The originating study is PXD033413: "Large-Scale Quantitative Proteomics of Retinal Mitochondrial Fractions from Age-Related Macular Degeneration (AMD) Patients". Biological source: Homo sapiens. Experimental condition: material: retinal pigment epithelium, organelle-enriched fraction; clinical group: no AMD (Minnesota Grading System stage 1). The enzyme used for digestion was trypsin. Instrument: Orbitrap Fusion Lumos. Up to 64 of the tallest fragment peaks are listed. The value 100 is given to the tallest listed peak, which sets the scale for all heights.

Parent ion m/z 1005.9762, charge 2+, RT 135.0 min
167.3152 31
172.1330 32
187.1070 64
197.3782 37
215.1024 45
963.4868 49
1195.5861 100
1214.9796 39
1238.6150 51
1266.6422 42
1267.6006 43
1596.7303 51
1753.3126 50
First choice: DVLSSNEATMQSMESLLR
Match probability: 90%
Formula: C81H139N23O32S2 | Monoisotopic mass: 2009.9398 Da | Bond coverage: 5 of 17 | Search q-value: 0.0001 | From protein: Myomegalin (PDE4DIP, Q5VU43) | Residues: 525-542 | Neutral mass: 2009.938 Da | Stretches of unproven order: D1-V2, L3-S4, S5-E7, T9-M10, Q11-R18
Peaks accounted for: 187.11 is a_2, 215.10 is b_2, 963.49 is y_8, 1195.59 is y_10, 1266.64 is y_11, 1596.73 is y_14